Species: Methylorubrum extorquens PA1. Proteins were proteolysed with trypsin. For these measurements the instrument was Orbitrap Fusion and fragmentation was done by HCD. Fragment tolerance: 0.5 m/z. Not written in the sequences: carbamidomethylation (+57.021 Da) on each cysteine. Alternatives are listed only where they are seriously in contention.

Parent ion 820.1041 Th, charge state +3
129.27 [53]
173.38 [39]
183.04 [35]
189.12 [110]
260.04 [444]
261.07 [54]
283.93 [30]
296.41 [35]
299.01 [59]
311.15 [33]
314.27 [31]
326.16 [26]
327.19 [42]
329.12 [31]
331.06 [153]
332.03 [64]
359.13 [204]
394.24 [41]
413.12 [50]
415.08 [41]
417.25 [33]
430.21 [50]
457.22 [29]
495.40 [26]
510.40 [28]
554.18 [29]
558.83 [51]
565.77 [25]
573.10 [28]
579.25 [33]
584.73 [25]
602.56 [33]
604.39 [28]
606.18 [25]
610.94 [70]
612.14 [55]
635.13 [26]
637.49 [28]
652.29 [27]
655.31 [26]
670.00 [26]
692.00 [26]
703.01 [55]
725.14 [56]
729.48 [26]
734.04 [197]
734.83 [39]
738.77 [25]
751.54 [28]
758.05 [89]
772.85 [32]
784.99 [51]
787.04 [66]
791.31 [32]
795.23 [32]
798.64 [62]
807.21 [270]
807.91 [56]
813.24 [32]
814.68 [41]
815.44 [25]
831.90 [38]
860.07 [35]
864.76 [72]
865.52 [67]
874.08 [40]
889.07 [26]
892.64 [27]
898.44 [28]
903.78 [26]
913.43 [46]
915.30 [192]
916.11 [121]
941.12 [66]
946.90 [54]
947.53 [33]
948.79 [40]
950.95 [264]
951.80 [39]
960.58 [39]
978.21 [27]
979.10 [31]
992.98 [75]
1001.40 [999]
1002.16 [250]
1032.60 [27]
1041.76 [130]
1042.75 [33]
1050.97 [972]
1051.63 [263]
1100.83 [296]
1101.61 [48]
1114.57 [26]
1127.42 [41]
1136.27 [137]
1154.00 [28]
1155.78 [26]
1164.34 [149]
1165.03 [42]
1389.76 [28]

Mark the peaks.
y6 604.39, y9 960.58, y15(2+) 807.21, y17(2+) 915.30, y18(2+) 950.95, y19(2+) 1001.40, y20(2+) 1050.97, y21(3+) 734.04, y23(2+) 1164.34, b2 189.12, b3 260.04, b4 359.13, y5-H2O 457.22, y20-H2O(2+) 1041.76, a4 331.06

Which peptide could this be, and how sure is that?
MGAVVTATDVRPATKEQVESLGAK
P(correct): 0.99

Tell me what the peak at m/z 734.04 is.
Ion y21(3+) is the peak at m/z 734.04: the last 21 residues (VVTATDVRPATKEQVESLGAK), charge 3+.

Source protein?
NAD(P) transhydrogenase subunit alpha part 1 (BK022_05945, A0A1S1P313), residues 189 to 212; it is shared, with other genes numbering 1.

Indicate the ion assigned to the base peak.
The peak at m/z 1001.40 is the ion y19(2+), which here means the last 19 residues (TATDVRPATKEQVESLGAK), charge 2+.